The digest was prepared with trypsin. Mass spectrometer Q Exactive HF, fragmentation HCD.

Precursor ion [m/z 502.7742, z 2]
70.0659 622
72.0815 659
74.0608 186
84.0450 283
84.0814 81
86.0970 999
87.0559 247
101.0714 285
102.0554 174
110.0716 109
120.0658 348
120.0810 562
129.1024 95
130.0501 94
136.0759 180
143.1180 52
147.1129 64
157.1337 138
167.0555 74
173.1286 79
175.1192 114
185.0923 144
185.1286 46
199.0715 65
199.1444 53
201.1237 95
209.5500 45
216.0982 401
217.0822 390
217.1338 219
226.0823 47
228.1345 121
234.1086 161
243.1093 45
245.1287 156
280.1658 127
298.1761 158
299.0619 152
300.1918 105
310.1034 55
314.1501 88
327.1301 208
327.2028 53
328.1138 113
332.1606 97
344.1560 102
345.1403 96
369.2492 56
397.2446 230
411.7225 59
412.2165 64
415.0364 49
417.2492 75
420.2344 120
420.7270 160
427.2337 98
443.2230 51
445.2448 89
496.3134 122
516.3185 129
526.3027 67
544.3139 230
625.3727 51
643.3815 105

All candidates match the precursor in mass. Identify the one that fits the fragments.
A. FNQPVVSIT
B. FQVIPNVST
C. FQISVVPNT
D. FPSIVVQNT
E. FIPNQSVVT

Candidate D, FPSIVVQNT.

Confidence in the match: high, 99%
Annotation: 120.0658 -> y1; 234.1086 -> y2; 245.1287 -> b2; 332.1606 -> b3; 445.2448 -> b4; 544.3139 -> b5; 643.3815 -> b6; 102.0554 -> y1-H2O; 216.0982 -> y2-H2O; 217.0822 -> y2-NH3; 344.1560 -> y3-H2O; 345.1403 -> y3-NH3; 443.2230 -> y4-H2O; 314.1501 -> b3-H2O; 427.2337 -> b4-H2O; 526.3027 -> b5-H2O; 625.3727 -> b6-H2O; 217.1338 -> a2; 417.2492 -> a4; 516.3185 -> a5; 173.1286 -> int. SI-CO; 185.0923 -> int. PS; 199.1444 -> int. VV; 201.1237 -> int. SI; 228.1345 -> int. VQ; 243.1093 -> int. QN; 280.1658 -> int. PSI-H2O; 298.1761 -> int. PSI; 300.1918 -> int. SIV; 327.2028 -> int. VVQ; 397.2446 -> int. PSIV; 496.3134 -> int. PSIVV; 70.0659 -> P immonium; 72.0815 -> V immonium; 74.0608 -> T immonium; 84.0450 -> Q-NH3 immonium; 86.0970 -> L/I immonium; 87.0559 -> N immonium; 101.0714 -> Q immonium; 120.0810 -> F immonium